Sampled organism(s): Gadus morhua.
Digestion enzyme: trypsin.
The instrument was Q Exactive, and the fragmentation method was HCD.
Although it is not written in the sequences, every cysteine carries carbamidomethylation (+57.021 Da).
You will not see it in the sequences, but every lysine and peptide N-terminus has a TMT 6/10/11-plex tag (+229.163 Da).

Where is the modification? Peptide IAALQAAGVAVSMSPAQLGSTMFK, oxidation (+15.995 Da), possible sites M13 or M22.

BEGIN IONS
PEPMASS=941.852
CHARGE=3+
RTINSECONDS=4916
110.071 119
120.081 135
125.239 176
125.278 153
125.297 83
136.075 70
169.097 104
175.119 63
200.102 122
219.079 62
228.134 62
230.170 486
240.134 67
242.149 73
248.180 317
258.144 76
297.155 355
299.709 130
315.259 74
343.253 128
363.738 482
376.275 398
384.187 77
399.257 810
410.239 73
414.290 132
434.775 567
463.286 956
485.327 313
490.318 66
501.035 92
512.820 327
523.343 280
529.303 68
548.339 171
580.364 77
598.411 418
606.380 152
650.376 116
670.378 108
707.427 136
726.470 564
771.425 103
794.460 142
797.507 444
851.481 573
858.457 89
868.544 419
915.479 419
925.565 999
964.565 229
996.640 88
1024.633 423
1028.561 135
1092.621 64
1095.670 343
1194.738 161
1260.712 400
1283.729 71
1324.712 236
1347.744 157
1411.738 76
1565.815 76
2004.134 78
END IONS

So it is M22: IAALQAAGVAVSMSPAQLGSTM(ox)FK. A modification at M22 accounts for y6 at 915.479, y7 at 1028.561 and y10 at 1324.712, whereas one at M13 does not.

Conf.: 99%
Fragment matches: F immonium = 120.081, int(PA) = 169.097, int(QA) = 200.102, int(SM) = 219.079, int(AGV) = 228.134, whole tag = 230.170, int(AVS-H2O) = 240.134, int(LQ) = 242.149, int(AVS) = 258.144, int(PAQ) = 297.155, a1 = 315.259, b1 = 343.253, y1 = 376.275, int(SPAQ) = 384.187, int(PAQL) = 410.239, b2 = 414.290, b3 = 485.327, y2 = 523.343, b4 = 598.411, y3-CH4SO = 606.380, y3 = 670.378, y4-CH4SO = 707.427, b5 = 726.470, y4 = 771.425, y5-CH4SO = 794.460, b6 = 797.507, y6-CH4SO = 851.481, y5 = 858.457, b7 = 868.544, y6 = 915.479, b8 = 925.565, y7-CH4SO = 964.565, a9 = 996.640, b9 = 1024.633, y7 = 1028.561, y8-CH4SO = 1092.621, b10 = 1095.670, b11 = 1194.738, y10-CH4SO = 1260.712, y10 = 1324.712, y11-CH4SO = 1347.744, y11 = 1411.738, y13-CH4SO = 1565.815